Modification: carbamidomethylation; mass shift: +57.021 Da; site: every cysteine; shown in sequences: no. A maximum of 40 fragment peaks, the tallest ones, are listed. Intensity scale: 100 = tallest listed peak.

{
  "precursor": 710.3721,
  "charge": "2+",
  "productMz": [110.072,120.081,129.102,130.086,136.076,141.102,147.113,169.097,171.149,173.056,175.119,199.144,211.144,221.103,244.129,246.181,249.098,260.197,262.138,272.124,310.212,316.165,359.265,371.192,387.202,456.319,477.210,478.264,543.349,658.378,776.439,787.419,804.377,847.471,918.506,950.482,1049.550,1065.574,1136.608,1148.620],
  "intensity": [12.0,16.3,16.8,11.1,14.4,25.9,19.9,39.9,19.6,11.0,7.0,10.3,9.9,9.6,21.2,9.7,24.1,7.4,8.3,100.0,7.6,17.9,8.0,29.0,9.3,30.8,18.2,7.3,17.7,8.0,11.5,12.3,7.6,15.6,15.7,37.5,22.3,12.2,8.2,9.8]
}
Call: DGVVVYEDSPLVK
Confidence: 99%
Modifications: none; Formula: C64H102N14O22; Calculated monoisotopic mass: 1418.7293 Da; Share of listed intensity explained: 61%; Backbone bonds with an ion: 11 of 12; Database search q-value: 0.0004; Observed mass: 1418.730 Da
Peak labels: {"129.102": "y1-H2O", "130.086": "y1-NH3", "136.076": "imm Y", "147.113": "y1", "171.149": "VV-CO internal", "173.056": "b2", "199.144": "VV internal", "211.144": "PL internal", "244.129": "a3", "246.181": "y2", "272.124": "b3", "310.212": "PLV internal", "359.265": "y3", "371.192": "b4", "456.319": "y4", "543.349": "y5", "658.378": "y6", "787.419": "y7", "950.482": "y8", "1049.550": "y9", "1148.620": "y10"}

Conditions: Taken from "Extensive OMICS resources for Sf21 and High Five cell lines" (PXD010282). Organisms in this study: Spodoptera frugiperda and Trichoplusia ni. The sample: strain: Sf21; material: cells; extract: tryptic peptides, high pH reversed-phase prefractionated; method: MaxQuant Andromeda peak list, HCD FTMS. The protease here was trypsin. Where isotope peaks gave a fragment's charge, it was converted to its singly charged m/z.